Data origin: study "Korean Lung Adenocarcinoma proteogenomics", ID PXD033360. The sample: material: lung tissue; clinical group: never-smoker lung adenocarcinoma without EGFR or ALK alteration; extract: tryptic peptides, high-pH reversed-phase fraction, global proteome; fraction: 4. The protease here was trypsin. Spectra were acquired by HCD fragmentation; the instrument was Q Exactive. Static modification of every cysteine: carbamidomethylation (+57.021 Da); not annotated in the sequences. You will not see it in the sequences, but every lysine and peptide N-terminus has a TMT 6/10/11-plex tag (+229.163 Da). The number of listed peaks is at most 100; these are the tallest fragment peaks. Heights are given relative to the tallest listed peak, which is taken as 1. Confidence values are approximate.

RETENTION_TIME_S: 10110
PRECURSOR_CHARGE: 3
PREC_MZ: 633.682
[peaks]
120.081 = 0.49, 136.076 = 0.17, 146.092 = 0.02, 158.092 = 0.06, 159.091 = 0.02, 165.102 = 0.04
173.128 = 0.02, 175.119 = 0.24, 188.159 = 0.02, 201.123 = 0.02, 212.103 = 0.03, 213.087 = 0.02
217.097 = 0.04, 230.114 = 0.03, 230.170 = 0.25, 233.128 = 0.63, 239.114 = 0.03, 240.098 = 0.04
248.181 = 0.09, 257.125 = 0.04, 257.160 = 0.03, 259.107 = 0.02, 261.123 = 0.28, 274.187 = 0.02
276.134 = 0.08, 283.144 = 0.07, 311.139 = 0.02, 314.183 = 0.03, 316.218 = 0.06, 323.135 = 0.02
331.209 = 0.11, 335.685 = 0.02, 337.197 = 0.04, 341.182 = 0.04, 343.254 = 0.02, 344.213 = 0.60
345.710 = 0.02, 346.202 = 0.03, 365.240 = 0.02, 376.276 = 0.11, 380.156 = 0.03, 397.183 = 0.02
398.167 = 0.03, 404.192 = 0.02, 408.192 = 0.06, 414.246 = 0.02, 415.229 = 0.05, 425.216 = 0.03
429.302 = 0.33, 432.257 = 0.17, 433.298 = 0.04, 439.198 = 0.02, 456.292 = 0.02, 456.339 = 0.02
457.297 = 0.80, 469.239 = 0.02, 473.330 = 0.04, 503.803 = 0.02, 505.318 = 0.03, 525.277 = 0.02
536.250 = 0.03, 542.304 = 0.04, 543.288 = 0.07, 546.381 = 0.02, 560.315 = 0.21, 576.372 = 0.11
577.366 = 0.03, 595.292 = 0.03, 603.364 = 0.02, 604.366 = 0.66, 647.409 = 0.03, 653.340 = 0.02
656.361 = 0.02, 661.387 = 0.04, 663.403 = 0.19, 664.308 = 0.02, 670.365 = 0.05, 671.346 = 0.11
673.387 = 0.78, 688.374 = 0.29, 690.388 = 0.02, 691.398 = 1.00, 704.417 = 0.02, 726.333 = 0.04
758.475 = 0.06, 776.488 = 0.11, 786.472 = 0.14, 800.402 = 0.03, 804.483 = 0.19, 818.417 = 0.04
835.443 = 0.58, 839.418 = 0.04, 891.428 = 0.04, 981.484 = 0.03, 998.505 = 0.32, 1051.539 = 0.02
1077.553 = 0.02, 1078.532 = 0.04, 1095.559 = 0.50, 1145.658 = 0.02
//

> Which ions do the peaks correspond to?
120.081: imm F, 136.076: imm Y, 158.092: y1-17, 173.128: internal SI-28, 175.119: y1, 201.123: internal SI, 212.103: internal QT-18, 230.114: internal QT, 230.170: cleaved tag, 233.128: internal PY-28, 257.125: internal QQ, 257.160: y2-17, 261.123: internal PY, 274.187: y2, 276.134: internal FQ, 283.144: internal YF-28, 311.139: internal YF, 314.183: y3-17, 316.218: a1, 331.209: y3, 335.685: y6-18^2, 344.213: b1, 404.192: internal FQQ, 408.192: internal PYF, 414.246: y4-18, 415.229: y4-17, 429.302: a2, 432.257: y4, 439.198: internal YFQ, 457.297: b2, 536.250: internal PYFQ, 542.304: y5-18, 543.288: y5-17, 560.315: y5, 576.372: a3, 604.366: b3, 663.403: a4, 664.308: internal PYFQQ, 670.365: y6-18, 671.346: y6-17, 673.387: b4-18, 688.374: y6, 691.398: b4, 776.488: a5, 786.472: b5-18, 804.483: b5, 818.417: y7-17, 835.443: y7, 981.484: y8-17, 998.505: y8, 1077.553: y9-18, 1078.532: y9-17, 1095.559: y9

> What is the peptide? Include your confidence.
NIFSIPYFQQTGVR 0.99

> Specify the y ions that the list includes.
y1, y2, y3, y4, y5, y6, y7, y8 and y9.

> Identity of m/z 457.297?
Ion b2 is the peak at m/z 457.297: the first 2 residues (NI), charge 1+.